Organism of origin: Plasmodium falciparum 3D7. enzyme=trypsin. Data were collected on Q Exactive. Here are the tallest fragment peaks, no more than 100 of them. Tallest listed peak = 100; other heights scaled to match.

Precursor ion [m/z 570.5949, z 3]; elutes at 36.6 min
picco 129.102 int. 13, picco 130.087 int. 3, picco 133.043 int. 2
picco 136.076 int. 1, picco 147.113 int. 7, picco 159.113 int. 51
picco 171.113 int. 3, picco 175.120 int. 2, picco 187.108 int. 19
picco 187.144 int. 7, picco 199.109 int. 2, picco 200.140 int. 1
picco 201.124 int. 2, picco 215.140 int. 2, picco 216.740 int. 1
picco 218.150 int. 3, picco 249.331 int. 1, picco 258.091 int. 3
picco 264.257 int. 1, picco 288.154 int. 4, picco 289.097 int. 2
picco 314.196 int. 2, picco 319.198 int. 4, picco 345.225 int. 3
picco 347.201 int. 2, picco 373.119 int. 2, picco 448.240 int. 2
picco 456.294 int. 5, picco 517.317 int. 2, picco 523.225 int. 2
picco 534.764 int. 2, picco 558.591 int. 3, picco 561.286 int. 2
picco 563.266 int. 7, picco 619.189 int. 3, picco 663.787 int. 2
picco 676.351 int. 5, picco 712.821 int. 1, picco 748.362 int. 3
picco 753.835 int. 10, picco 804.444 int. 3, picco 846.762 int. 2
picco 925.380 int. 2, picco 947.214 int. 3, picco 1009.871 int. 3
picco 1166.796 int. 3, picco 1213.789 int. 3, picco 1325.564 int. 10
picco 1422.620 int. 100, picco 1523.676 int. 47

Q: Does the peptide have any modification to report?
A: Yes. To be listed: carbamidomethylation on C5 and deamidation on N8.

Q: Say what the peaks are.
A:
- y1-18, 129.102
- y1-17, 130.087
- C(cam) immonium, 133.043
- y1, 147.113
- a2, 159.113
- int TP-28, 171.113
- b2, 187.108
- int TP, 199.109
- y2-18, 200.140
- y2-17, 201.124
- y2, 218.150
- int PC(+57.02), 258.091
- b3, 288.154
- y3, 319.198
- int PC(+57.02)D, 373.119
- y4, 448.240
- y5, 563.266
- int PC(+57.02)DMN(+0.98), 619.189
- y6, 676.351
- y13-17^2, 753.835
- y7, 804.444
- y11, 1325.564
- y12, 1422.620
- y13, 1523.676

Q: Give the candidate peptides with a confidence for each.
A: SVTPC(+57.02)DMN(+0.98)KLDETAK
Confidence: 90%

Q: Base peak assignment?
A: m/z: 1422.620 | Ion: y12 | Description: the last 12 residues (PCDMNKLDETAK), charge 1+

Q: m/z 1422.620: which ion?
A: For m/z 1422.620, the assignment is y12: the last 12 residues (PCDMNKLDETAK), charge 1+.

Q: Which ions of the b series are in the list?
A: b2 and b3.